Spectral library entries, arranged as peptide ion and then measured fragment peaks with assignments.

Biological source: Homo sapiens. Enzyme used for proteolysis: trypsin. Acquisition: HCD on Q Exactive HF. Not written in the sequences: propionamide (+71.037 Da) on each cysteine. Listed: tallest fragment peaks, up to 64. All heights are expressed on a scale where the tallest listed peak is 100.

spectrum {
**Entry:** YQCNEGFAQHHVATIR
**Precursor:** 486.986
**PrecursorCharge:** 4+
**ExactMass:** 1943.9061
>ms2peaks
	136.076 | 100 imm. Y
	143.118 | 32
	147.058 | 9
	147.113 | 16
	155.117 | 15
	157.133 | 9
	159.112 | 7
	171.113 | 14
	175.119 | 25 y1+
	181.097 | 19
	183.112 | 25
	200.139 | 93
	228.134 | 24
	234.145 | 9
	242.149 | 8
	270.143 | 11
	288.204 | 8 y2+
	289.096 | 8
	292.129 | 24 b2+
	294.181 | 8
	299.139 | 23
	335.193 | 21
	337.161 | 7 internal-AQH
	339.165 | 7
	341.183 | 9
	348.711 | 15 y6++
	356.191 | 18
	364.718 | 9
	379.805 | 7
	389.251 | 8 y3+
	401.213 | 20
	417.239 | 26 y7++
	424.800 | 8
	440.250 | 11
	448.276 | 12
	460.291 | 34 y4+
	464.242 | 7
	469.802 | 14
	472.266 | 9 y8-H2O++
	472.760 | 14 y8-NH3++
	477.273 | 14
	499.270 | 7
	514.297 | 31
	516.787 | 26 y9++
	519.314 | 35
	559.356 | 47 y5+
	576.272 | 8
	590.321 | 12 y10++
	613.364 | 19
	618.380 | 56
	618.832 | 17 y11++
	619.400 | 14
	647.314 | 31
	696.414 | 67 y6+
	700.402 | 17
	723.351 | 9
	728.427 | 14
	729.413 | 45
	746.440 | 69
	788.427 | 8
	801.447 | 16
	810.379 | 10
	833.474 | 30 y7+
	869.507 | 34
}
ID confidence: 99%

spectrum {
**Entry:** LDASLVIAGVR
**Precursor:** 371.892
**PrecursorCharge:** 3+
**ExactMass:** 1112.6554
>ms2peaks
	84.081 | 3
	86.097 | 100 imm. L/I
	91.057 | 19
	111.044 | 3
	113.963 | 2
	120.080 | 3
	129.054 | 4
	129.102 | 5 internal-GV-CO
	147.064 | 3
	157.097 | 3 internal-GV
	157.133 | 4 internal-IA-CO
	158.091 | 7 y1-NH3+
	159.076 | 3 internal-AS
	172.955 | 13
	173.127 | 3
	174.952 | 9
	175.118 | 17 y1+
	183.112 | 3
	185.128 | 3 internal-IA
	185.164 | 4 internal-LV-CO
	201.122 | 6 a2+
	213.159 | 3 internal-LV
	229.116 | 7 b2+
	245.892 | 3
	245.917 | 18
	254.148 | 7
	256.091 | 8 internal-DAS-H2O
	262.907 | 2
	263.902 | 10
	263.928 | 11
	268.976 | 3
	272.158 | 3 a3+
	274.102 | 4 internal-DAS
	274.186 | 3 y2+
	281.914 | 2
	285.008 | 26
	285.923 | 3
	286.917 | 4
	300.154 | 4 b3+
	303.926 | 2
	307.891 | 4
	307.918 | 8
	314.180 | 5 y3-NH3+
	324.906 | 5
	325.902 | 10
	331.207 | 28 y3+
	341.180 | 3
	347.923 | 3
	348.918 | 4
	351.164 | 2
	355.068 | 19
	357.067 | 2
	369.174 | 16 b4-H2O+
	385.215 | 5 y4-NH3+
	387.185 | 9 b4+
	402.243 | 57 y4+
	411.221 | 5
	454.262 | 3
	472.274 | 3 a5+
	482.258 | 3 b5-H2O+
	486.252 | 3
	500.268 | 4 b5+
	515.327 | 27 y5+
	614.394 | 3 y6+
}
ID confidence: 99%

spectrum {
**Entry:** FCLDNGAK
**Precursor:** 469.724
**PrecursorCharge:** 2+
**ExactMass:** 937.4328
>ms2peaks
	70.066 | 12
	72.081 | 21
	74.061 | 6
	81.034 | 1
	84.045 | 6
	84.081 | 17 imm. K-NH3
	86.097 | 51 imm. L/I
	87.056 | 4 imm. N
	88.040 | 1 imm. D
	99.044 | 3
	101.071 | 4
	102.055 | 3
	104.017 | 11
	104.053 | 2
	110.071 | 8
	112.087 | 2
	115.087 | 1
	120.081 | 100 imm. F
	129.102 | 13 y1-H2O+
	130.086 | 7 y1-NH3+
	136.076 | 13
	143.118 | 1
	145.097 | 6
	147.058 | 7
	147.113 | 13 y1+
	155.070 | 12
	155.082 | 1
	158.092 | 2
	165.102 | 7
	173.081 | 5
	173.128 | 5
	175.086 | 1
	175.118 | 6
	185.165 | 5
	201.123 | 3 y2-NH3+
	207.113 | 1
	218.150 | 3 y2+
	223.090 | 2
	230.077 | 2 internal-DN
	232.079 | 5
	249.105 | 7
	249.160 | 3
	260.143 | 4
	266.159 | 2
	275.171 | 5 y3+
	276.116 | 3
	277.100 | 7
	294.127 | 20 a2+
	321.158 | 2
	322.122 | 6 b2+
	330.179 | 1
	358.134 | 2 internal-DNGA
	361.792 | 1
	372.186 | 2 y4-NH3+
	389.213 | 13 y4+
	396.189 | 4 y7++
	406.790 | 2
	409.220 | 2
	424.801 | 2
	504.241 | 10 y5+
	617.325 | 23 y6+
	662.347 | 2
	671.332 | 4
	791.370 | 9 y7+
}
ID confidence: 99%

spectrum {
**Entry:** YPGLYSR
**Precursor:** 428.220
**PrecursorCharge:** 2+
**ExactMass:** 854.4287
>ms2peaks
	60.045 | 3 imm. S
	70.066 | 62 imm. P
	72.081 | 54
	74.061 | 9
	84.045 | 9
	84.081 | 14
	86.097 | 100 imm. L/I
	87.056 | 3
	88.040 | 4
	91.883 | 3
	98.985 | 10
	101.071 | 5
	102.055 | 4
	104.053 | 2
	110.071 | 15
	112.087 | 4 imm. R-NH3
	120.081 | 18
	125.107 | 3
	127.087 | 3
	129.102 | 14
	130.086 | 5
	133.064 | 4
	136.075 | 46 imm. Y
	142.122 | 12
	143.117 | 9
	147.044 | 4
	147.113 | 9
	152.107 | 6
	155.081 | 7
	158.092 | 3 y1-NH3+
	169.133 | 4
	171.113 | 4
	173.128 | 9
	175.119 | 14 y1+
	183.113 | 3
	185.164 | 8
	187.144 | 24
	197.128 | 13
	201.122 | 5
	208.953 | 5
	213.160 | 4
	215.138 | 11
	226.154 | 5
	233.128 | 4 a2+
	244.165 | 31
	246.156 | 3
	253.093 | 3
	296.196 | 8
	299.171 | 3
	309.807 | 3
	319.791 | 5
	320.792 | 7
	337.803 | 6
	338.802 | 17
	346.689 | 26 y6++
	371.677 | 4
	377.181 | 3
	398.238 | 2
	407.201 | 3 y3-H2O+
	425.212 | 4 y3+
	538.299 | 3 y4+
	542.328 | 10
	595.319 | 13 y5+
	641.393 | 5
}
ID confidence: 99%